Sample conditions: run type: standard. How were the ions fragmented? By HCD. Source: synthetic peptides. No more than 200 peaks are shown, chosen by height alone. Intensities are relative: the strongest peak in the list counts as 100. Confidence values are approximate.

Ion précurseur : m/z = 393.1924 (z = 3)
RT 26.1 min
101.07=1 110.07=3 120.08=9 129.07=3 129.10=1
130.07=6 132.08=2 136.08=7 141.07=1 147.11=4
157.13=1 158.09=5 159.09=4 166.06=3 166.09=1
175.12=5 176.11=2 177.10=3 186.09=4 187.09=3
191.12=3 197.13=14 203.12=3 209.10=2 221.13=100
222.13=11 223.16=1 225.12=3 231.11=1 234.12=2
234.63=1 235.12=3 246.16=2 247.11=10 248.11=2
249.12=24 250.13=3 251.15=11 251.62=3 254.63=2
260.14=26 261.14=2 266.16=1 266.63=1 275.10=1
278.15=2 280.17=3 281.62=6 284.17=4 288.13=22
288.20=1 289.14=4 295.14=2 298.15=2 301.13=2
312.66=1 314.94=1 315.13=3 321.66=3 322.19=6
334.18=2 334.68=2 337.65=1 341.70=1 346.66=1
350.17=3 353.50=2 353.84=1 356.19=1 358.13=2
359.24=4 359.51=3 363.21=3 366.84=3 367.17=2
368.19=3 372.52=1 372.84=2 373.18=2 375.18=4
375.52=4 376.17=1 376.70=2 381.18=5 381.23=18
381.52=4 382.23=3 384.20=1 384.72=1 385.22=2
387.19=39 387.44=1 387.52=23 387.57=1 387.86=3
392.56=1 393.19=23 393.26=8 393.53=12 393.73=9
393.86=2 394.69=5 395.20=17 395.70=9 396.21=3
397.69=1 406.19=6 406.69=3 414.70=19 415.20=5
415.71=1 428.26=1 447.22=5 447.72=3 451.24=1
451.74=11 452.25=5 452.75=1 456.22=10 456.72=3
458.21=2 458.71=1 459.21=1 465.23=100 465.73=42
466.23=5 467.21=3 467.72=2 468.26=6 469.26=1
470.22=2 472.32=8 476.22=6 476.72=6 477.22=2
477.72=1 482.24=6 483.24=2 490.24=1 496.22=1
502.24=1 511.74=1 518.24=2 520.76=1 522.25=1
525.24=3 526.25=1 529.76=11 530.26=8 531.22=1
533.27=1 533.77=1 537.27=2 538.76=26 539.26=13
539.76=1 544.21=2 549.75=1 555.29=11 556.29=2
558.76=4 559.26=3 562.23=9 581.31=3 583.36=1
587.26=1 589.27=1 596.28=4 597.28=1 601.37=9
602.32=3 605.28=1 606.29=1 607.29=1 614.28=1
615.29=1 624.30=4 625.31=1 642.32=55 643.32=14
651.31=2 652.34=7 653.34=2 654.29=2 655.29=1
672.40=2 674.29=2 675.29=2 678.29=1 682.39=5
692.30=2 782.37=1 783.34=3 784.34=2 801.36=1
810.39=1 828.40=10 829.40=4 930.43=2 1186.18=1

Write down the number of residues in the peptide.
Its length is 10 residues.

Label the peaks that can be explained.
y1+ +K	147.11
y2+ +H	284.17
y3++ +P	191.12
y4+ +S	468.26
y4++	234.63
y5+ +S	555.29
y5++	278.15
y6+ +S	642.32
y6++	321.66
y7+ +W	828.40
y7++	414.70
y8++ +T	465.23
y9++ +F	538.76
y9+++	359.51
b2+ +TF	249.12
b3+ +T	350.17
y1-H2O+	129.10
y2-H2O+	266.16
y3-H2O+	363.21
y5-H2O+	537.27
y6-H2O+	624.30
y6-H2O++	312.66
y7-H2O+	810.39
y7-NH3++	406.19
y8-H2O++	456.22
y9-H2O++	529.76
b2-H2O+	231.11
b4-H2O+	518.24
b5-H2O+	605.28
b6-H2O+	692.30
a2+	221.13
precursor-H2O+++	387.19
precursor+++	393.19
int(PH)	235.12
int(TW-CO)	260.14
int(TW)	288.13
imm(H)	110.07
imm(F)	120.08
imm(W)	159.09
a2+ isotope	222.13
b2+ isotope	250.13
int(TW-CO) isotope	261.14
int(TW) isotope	289.14
precursor-H2O+++ isotope	387.52
precursor-H2O+++ 2nd isotope	387.86
precursor+++ isotope	393.53
precursor+++ 2nd isotope	393.86
y7-NH3++ isotope	406.69
y7++ isotope	415.20
y8-H2O++ isotope	456.72
y8++ isotope	465.73
y8++ 2nd isotope	466.23
y9-H2O++ isotope	530.26
y9++ isotope	539.26
y9++ 2nd isotope	539.76
y5+ isotope	556.29
y6-H2O+ isotope	625.31
y6+ isotope	643.32
y7+ isotope	829.40

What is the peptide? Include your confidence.
* TFTWSSSPHK: 99%
Apparently also in the isolation window: NAEIALR (2+, m/z 393.73): y1+ 175.12, b2+ 186.09, y2+ 288.20, b3+ 315.13, y3+ 359.24, y4+ 472.32, y5+ 601.37, y6+ 672.40